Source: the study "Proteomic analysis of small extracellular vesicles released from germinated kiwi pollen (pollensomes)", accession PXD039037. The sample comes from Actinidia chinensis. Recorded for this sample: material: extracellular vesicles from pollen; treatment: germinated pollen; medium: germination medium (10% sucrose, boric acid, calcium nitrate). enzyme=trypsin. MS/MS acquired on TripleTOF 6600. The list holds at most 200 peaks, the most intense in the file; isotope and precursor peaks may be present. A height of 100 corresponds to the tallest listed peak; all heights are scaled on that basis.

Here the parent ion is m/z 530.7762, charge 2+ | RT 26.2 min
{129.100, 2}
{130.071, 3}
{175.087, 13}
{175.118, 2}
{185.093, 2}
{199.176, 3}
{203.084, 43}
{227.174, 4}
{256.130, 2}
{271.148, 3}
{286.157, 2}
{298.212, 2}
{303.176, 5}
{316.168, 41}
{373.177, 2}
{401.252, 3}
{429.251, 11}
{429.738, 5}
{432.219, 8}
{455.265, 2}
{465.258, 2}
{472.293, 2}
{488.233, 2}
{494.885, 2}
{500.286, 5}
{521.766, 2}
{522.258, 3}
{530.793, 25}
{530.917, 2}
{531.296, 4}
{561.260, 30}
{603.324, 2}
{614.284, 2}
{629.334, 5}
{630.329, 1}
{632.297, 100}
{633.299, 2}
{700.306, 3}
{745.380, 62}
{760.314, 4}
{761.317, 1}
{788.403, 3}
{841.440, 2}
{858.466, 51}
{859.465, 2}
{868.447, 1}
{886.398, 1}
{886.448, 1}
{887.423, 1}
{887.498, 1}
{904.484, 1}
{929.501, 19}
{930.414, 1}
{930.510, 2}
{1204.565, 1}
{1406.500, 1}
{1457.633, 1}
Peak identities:
175.09: a2
175.12: y1
203.08: b2
227.17: int(LL)
298.21: int(ALL)
303.18: y2
316.17: b3
429.25: b4
429.74: y7++
432.22: y3
465.26: y8++
472.29: a5
500.29: b5
521.77: prec-H2O++
522.26: prec-NH3++
561.26: y4
614.28: y5-H2O
629.33: b6
632.30: y5
633.30: y5 iso1
745.38: y6
841.44: y7-NH3
858.47: y7
859.47: y7 iso1
929.50: y8
930.51: y8 iso1
Peptide: MALLAEEQR
ID confidence: 0.99
Other possibilities: none
Molecular formula: C44H77N13O15S
Calculated monoisotopic mass: 1059.5383 Da
Error: -0.4 ppm
Explained intensity: 85%
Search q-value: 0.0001
Precursor neutral mass: 1059.538 Da